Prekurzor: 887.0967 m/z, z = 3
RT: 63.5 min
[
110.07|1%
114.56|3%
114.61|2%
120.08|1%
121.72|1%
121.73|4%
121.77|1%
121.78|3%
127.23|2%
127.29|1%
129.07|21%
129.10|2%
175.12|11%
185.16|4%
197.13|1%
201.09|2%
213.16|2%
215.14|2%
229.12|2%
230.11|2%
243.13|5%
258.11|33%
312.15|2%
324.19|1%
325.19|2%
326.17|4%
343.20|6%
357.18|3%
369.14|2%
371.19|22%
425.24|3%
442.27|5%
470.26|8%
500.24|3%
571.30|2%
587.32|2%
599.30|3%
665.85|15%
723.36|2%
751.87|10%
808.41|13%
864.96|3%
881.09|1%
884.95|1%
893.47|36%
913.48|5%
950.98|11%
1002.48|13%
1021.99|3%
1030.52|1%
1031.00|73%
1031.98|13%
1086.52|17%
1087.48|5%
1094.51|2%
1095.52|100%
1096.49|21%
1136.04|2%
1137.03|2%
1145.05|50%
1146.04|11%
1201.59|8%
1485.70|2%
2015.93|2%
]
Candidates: {"GAELVEGCDGILGDNFRPTQPLSDR": "99%"}
Theoretical neutral mass: 2658.2708 Da; Mass error: -0.9 ppm; Backbone bonds with an ion: 15 of 24; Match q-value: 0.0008; Stretches of unproven order: G1-A2, N15-R17, P18-D24
What each peak is:
ion	m/z
y20²⁺	1095.52
y19²⁺	1031.00
y21²⁺	1145.05
y16²⁺	893.47
b3	258.11
b4	371.19
b2	129.07
y20-H2O²⁺	1086.52
y11²⁺	665.85
y14²⁺	808.41
y18²⁺	1002.48
y17²⁺	950.98
y1	175.12
y13²⁺	751.87
y22²⁺	1201.59
b5	470.26
a4	343.20
y8	913.48
a5	442.27
int. EL	243.13
int. LV-CO	185.16
y15²⁺	864.96
b6	599.30
y19-H2O²⁺	1021.99
int. LV	213.16
int. EL-CO	215.14
y21-H2O²⁺	1136.04
y12²⁺	723.36
int. AE	201.09
y13-NH3	1485.70
int. VE	229.12
a6	571.30
a3	230.11
F immonium	120.08
parent-H2O³⁺	881.09
y16-NH3²⁺	884.95

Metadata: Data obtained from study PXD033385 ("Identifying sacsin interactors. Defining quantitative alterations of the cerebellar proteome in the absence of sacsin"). Species listed for the study: Homo sapiens and Mus musculus. The proteins had been digested by trypsin. Peptides were fragmented with HCD.